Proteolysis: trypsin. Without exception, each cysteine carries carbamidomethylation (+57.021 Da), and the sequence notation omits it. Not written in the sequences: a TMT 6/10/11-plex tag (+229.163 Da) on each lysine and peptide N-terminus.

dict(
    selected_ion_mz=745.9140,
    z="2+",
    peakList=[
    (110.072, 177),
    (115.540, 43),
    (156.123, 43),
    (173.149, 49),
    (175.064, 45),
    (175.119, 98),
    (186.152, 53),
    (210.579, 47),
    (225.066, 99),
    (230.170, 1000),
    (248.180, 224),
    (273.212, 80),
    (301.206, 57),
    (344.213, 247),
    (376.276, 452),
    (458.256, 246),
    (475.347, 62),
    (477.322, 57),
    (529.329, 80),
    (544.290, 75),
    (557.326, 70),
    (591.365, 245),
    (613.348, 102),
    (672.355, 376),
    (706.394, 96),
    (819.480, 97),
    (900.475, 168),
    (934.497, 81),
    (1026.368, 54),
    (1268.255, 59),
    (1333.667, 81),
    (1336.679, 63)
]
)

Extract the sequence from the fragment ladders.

Neutral mass 1489.813 Da (precursor m/z 745.9140, 2+).

Beginning at water plus a proton (19.018), read the y ions from the C-terminus:
y1 376.276: +357.258 = K(+229.16)
y2 477.322: +101.046 = T
y3 591.365: +114.043 = N
y4 706.394: +115.029 = D
y5 819.480: +113.086 = L/I
y6 934.497: +115.017 = D
The last y ion falls 556.32 short of MH+, which corresponds to residues left unassigned

The b series goes from the N-terminus, and its starting value is a proton (1.007):
b1 344.213: +343.206 = N with the terminal +229.16
b2 458.256: +114.043 = N
b3 557.326: +99.070 = V
b4 672.355: +115.029 = D
b6 900.475: +228.120 = a gap, perhaps D + L/I, or E + V
MH+ minus water minus the last b ion: 572.34 = residues left unassigned

The peptide NNVDLDNTK is the match, with a theoretical mass of 1489.814 Da. Telling L from I takes more than these masses.

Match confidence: 0.99
Fragment assignments:
230.170: cleaved tag
344.213: b1
376.276: y1
458.256: b2
477.322: y2
529.329: a3
557.326: b3
591.365: y3
672.355: b4
706.394: y4
819.480: y5
900.475: b6
934.497: y6